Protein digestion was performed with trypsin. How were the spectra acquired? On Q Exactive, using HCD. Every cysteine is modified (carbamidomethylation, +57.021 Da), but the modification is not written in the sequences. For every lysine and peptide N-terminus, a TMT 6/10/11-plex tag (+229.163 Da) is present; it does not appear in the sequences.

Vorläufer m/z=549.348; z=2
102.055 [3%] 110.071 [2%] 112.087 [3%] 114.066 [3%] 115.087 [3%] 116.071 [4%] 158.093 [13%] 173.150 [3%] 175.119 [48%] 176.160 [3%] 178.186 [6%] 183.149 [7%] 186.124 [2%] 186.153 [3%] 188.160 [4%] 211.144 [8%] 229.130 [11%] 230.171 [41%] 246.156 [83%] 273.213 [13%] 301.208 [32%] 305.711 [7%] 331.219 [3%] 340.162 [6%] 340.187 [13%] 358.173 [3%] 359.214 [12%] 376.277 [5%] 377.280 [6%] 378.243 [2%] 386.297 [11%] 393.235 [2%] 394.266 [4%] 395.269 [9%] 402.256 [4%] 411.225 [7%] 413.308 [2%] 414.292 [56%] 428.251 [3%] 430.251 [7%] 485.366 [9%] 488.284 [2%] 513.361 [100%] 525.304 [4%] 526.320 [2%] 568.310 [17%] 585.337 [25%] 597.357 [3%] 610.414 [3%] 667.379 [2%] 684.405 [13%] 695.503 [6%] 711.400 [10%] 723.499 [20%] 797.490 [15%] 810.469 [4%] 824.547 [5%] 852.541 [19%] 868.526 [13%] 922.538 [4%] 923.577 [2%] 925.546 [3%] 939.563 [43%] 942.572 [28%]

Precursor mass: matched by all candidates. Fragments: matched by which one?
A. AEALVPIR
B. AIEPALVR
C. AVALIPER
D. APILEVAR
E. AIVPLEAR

E fits best. The number of matched b and y ions is 5 for A, 6 for B, 4 for C, 6 for D and 13 for E.

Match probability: 99%
Identified fragments:
| m/z | ion |
|---|---|
| 102.055 | immonium E |
| 112.087 | immonium R-NH3 |
| 158.093 | y1-NH3 |
| 175.119 | y1 |
| 183.149 | internal PL-CO |
| 211.144 | internal PL |
| 229.130 | y2-NH3 |
| 230.171 | whole tag |
| 246.156 | y2 |
| 273.213 | a1 |
| 301.208 | b1 |
| 340.187 | internal PLE |
| 358.173 | y3-NH3 |
| 386.297 | a2 |
| 411.225 | internal PLEA |
| 414.292 | b2 |
| 485.366 | a3 |
| 488.284 | y4 |
| 513.361 | b3 |
| 568.310 | y5-NH3 |
| 585.337 | y5 |
| 610.414 | b4 |
| 667.379 | y6-NH3 |
| 684.405 | y6 |
| 695.503 | a5 |
| 723.499 | b5 |
| 797.490 | y7 |
| 824.547 | a6 |
| 852.541 | b6 |
| 923.577 | b7 |